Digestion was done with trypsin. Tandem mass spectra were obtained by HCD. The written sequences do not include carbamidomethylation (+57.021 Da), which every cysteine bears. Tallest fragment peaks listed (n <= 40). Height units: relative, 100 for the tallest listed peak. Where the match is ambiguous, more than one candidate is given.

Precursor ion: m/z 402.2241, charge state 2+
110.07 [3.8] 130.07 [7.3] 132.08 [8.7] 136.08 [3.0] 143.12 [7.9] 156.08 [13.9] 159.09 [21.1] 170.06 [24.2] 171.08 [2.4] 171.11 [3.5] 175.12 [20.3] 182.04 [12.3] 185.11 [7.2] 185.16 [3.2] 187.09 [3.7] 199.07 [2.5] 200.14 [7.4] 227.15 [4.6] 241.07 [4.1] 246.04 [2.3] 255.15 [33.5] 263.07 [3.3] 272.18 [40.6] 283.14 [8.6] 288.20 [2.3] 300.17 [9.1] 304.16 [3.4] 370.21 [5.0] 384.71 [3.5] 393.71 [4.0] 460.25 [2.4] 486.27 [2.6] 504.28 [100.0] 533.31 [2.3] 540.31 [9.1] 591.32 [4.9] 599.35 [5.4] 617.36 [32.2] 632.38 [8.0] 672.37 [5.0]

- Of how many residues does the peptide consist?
  6 residues long.

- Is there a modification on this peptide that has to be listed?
  No, there is none to report.

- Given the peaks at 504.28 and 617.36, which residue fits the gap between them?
  Taking the difference yields 113.08, in agreement with leucine or isoleucine (L/I), residue mass 113.08.

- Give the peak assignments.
  175.12 = y1, 304.16 = y2, 504.28 = y4, 617.36 = y5, 300.17 = b2, 486.27 = y4-H2O, 599.35 = y5-H2O, 272.18 = a2, 393.71 = precursor-NH3^2, 159.09 = imm W

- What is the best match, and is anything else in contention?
  #1 WLTVER (prob. 95%)

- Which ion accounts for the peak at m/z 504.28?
  The peak at m/z 504.28 comes from y4, that is, the last 4 residues (TVER), charge 1+.